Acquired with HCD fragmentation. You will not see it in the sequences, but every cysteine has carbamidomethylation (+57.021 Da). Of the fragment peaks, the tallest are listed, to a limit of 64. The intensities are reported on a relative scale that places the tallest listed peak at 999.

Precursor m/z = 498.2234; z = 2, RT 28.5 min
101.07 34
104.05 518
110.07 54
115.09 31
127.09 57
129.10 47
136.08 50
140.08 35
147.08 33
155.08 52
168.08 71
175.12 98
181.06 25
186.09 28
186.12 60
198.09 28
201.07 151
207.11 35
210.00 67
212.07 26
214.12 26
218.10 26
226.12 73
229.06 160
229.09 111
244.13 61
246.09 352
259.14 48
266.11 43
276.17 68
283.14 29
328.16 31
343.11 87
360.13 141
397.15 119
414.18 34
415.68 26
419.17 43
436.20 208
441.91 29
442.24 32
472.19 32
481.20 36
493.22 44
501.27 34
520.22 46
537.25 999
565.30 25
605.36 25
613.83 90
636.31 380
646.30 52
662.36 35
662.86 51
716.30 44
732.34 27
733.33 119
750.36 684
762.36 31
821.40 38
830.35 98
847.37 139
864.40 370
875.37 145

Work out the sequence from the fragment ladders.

Taking the precursor at m/z 498.2234 with its charge of 2+, we get a neutral mass of 994.432 Da.

Reading from the C-terminal end, the y series starts at water plus a proton (19.018):
y1 175.12: +156.10 = R
y2 276.17: +101.05 = T
y3 436.20: +160.03 = C(+57.02)
y4 537.25: +101.05 = T
y5 636.31: +99.06 = V
y6 750.36: +114.05 = N
y7 864.40: +114.04 = N
The whole peptide (MH+) lies 131.04 above the last y ion, matching M

Reading from the N-terminal end, the b series starts at a proton (1.007):
b2 246.09: +245.08 = a gap, perhaps M + N
b3 360.13: +114.04 = N

For the matched peptide, MNNVTCTR, the calculated mass is 994.432 Da.

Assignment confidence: 99%
Explained peaks:
m/z 104.05: imm. M
m/z 175.12: y1
m/z 186.12: internal-NV-CO
m/z 214.12: internal-NV
m/z 218.10: a2
m/z 229.06: b2-NH3
m/z 229.09: internal-NN
m/z 246.09: b2
m/z 259.14: y2-NH3
m/z 276.17: y2
m/z 328.16: internal-NNV
m/z 343.11: b3-NH3
m/z 360.13: b3
m/z 419.17: y3-NH3
m/z 436.20: y3
m/z 520.22: y4-NH3
m/z 537.25: y4
m/z 636.31: y5
m/z 732.34: y6-H2O
m/z 733.33: y6-NH3
m/z 750.36: y6
m/z 847.37: y7-NH3
m/z 864.40: y7